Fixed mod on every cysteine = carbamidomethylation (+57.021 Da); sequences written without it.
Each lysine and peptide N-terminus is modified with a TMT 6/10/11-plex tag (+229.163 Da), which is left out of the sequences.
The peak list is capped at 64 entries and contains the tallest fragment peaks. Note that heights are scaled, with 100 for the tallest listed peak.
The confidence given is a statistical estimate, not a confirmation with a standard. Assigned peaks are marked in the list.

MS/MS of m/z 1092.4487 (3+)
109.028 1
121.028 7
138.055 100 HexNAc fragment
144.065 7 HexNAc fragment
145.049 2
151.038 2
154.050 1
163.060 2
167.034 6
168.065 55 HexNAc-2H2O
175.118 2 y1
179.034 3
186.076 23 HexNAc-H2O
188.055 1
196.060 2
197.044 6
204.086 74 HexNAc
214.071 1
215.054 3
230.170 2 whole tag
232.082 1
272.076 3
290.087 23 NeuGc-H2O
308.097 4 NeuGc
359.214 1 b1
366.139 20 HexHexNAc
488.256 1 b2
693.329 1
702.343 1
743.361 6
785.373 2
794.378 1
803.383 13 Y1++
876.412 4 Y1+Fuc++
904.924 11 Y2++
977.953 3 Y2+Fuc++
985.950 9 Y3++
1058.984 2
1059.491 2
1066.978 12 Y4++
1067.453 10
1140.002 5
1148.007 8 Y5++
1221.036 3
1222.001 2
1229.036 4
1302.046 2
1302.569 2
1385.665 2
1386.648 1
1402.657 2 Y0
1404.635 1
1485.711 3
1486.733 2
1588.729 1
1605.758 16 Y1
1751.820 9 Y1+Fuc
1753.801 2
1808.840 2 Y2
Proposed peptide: EEQFN(+1872.65)STYR 90%
Chemical formula: C129[13C]4H208N19[15N]O74; Monoisotopic mass: 3274.3232 Da; Precursor error: +0.3 ppm; Share of listed intensity explained: 80%; Bonds covered: 3 of 8; Residues whose order the peaks leave open: Q3-Y8

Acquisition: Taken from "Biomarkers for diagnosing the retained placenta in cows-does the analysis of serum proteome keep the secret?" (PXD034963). The biological material was derived from Bos taurus. Experimental condition: material: serum; time: 12-24 h after calving; mixed groups: retained placenta and physiologic puerperium samples plus pooled internal standard. Digestion enzyme: trypsin. The data come from Q Exactive.